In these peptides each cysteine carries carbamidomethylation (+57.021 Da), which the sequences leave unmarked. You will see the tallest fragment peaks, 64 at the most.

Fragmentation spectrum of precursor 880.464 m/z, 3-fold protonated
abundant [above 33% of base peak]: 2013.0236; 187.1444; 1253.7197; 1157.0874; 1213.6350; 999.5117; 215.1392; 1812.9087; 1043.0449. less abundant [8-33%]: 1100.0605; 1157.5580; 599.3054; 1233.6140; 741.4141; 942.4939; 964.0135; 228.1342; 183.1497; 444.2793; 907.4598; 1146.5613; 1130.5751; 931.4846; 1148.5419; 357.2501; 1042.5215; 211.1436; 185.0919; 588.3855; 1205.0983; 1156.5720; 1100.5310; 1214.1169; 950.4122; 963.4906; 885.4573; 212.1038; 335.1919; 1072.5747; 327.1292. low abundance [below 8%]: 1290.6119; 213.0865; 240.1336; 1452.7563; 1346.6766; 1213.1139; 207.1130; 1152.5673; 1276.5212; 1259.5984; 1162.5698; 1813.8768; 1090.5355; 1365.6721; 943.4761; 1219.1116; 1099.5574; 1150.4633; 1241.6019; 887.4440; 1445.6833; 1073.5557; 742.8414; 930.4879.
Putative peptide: TIINNASINAYVGRPDLLDYTSTK (strong, 90%)
Mods: none; Elemental formula: C116H187N31O39; Explained intensity: 34%; Source protein: Oxidoreductase (SMACR_08481, A0A8S8ZJW1); Position in protein: 187-210; Taxon: Sordaria macrospora; Observed mass: 2638.370 Da; Specificity: one end was not made by the enzyme; Residues the ladder does not order: T1-I2, N9-R14, P15-D19, Y20-T21, S22-K24
Fragment annotation:
- y(3), 335.1919
- y(5), 599.3054
- y(10), 1152.5673
- y(16), 1812.9087
- y(17) 2+, 963.4906
- y(18), 2013.0236
- y(19) 2+, 1042.5215
- y(20) 2+, 1099.5574
- y(21) 2+, 1156.5720
- y(22) 2+, 1213.1139
- b(2), 215.1392
- y(20)-H2O 2+, 1090.5355
- a(2), 187.1444

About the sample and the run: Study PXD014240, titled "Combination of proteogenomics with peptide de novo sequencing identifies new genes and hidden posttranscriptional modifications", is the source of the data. The sample comes from Sordaria macrospora. Sample details: strain: R19027 (wild type); genotype: wild type; genome: PRJNA391581; material: mycelium; time: 7 days; medium: BMM liquid medium; method: trypsin digestion, pH 8. Digest: trypsin.